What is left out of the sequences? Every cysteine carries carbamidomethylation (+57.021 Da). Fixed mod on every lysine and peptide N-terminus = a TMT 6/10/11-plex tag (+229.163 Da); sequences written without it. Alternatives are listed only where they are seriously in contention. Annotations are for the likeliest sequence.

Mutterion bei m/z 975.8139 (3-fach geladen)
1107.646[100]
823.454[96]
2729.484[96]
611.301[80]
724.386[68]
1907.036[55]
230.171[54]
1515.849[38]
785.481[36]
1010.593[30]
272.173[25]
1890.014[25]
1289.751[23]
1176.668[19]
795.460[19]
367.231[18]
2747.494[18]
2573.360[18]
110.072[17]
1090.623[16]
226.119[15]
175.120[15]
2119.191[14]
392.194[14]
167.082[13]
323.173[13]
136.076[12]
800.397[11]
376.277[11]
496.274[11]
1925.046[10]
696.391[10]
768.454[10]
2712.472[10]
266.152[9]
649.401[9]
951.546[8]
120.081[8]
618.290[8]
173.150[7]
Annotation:
110.072  imm. H
120.081  imm. F
175.120  y1
226.119  internal-PQ
230.171  tag ion
266.152  internal-PPA
272.173  y2
323.173  internal-PPQ
367.231  b1
496.274  b2
611.301  b3
696.391  a4
724.386  b4
768.454  y6-NH3
785.481  y6
795.460  a5
823.454  b5
1010.593  y8
1090.623  y9-NH3
1107.646  y9
1176.668  y10-H3PO4
1289.751  y11-H3PO4
1515.849  y13-H3PO4
Proposed sequence: HEDLVPPAGS(+79.97)PELS(+79.97)PPQPLFRPR - 99%
Molecular formula: C123[13C]4H200N33[15N]O41P2
Calculated mass: 2924.4190 Da
Bond coverage: 10 of 22
Protein: Histone-lysine N-methyltransferase SETD1B (SETD1B, Q9UPS6)
Protein positions: 1650-1672
Taxon: Homo sapiens
Neutral mass: 2924.420 Da
Order taken from the database: P6-S14, P16-Q17, P18-R21

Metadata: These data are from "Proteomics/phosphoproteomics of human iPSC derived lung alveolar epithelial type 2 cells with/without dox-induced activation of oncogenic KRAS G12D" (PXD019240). This sample is of Homo sapiens origin. Conditions of this sample: strain: iPSC line with NKX2-1 GFP and SFTPC tdTomato reporters; material: iPSC-derived alveolar epithelial type 2 cells; genotype: doxycycline-inducible KRAS G12D in AAVS1; extract: phosphopeptide enrichment; tmt mix: doxycycline vs vehicle. Peptides were produced with trypsin as the protease. These spectra were measured on Q Exactive HF-X. These are deconvoluted peaks, so an ion of higher charge, the precursor included, can appear at its 1+ m/z.